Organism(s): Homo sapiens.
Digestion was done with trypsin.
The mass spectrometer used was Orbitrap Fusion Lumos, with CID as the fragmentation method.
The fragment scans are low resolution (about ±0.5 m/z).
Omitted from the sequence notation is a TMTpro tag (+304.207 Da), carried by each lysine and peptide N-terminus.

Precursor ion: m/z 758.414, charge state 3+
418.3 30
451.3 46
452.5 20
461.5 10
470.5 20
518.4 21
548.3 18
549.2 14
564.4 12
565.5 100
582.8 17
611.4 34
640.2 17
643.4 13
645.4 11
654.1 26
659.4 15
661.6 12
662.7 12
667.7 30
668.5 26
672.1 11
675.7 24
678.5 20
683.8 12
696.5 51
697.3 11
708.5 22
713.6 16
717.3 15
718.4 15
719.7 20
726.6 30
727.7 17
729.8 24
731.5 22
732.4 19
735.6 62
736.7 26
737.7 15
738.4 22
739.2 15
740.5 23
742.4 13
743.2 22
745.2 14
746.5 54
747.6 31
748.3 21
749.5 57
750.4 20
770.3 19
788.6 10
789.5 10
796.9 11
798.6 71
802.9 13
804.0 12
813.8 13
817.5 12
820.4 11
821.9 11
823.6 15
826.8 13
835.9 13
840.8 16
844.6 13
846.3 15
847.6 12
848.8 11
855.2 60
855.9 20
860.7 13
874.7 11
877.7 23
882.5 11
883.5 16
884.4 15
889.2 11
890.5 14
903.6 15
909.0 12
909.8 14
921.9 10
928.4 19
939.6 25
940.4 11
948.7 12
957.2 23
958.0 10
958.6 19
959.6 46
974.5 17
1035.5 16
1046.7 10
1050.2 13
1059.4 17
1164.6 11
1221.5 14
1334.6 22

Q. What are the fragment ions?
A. y1 at 451.3, y2 at 565.5, y3 at 678.5, y4 at 735.6, y5 at 882.5, y6 at 939.6, y16++ at 928.4, b1 at 418.3, b4 at 643.4, b8 at 1035.5, b8++ at 518.4, b9 at 1164.6, b9++ at 582.8, b10 at 1221.5, b10++ at 611.4, b11 at 1334.6, b12++ at 696.5, b14++ at 798.6, b15++ at 855.2, y2-NH3 at 548.3, y4-NH3 at 718.4, y4 M+1 at 736.7, y6 M+1 at 940.4

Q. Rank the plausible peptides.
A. IGPAGM[+15.9949]GMEGIGFGINK, 0.90; or IGPAGMGM[+15.9949]EGIGFGINK, 0.10
The fragments leave the site open.

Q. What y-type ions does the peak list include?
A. y1, y2, y3, y4, y5, y6 and y16.

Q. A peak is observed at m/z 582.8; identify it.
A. m/z 582.8 is assigned as b9++, that is, the first 9 residues (IGPAGMGME), charge 2+.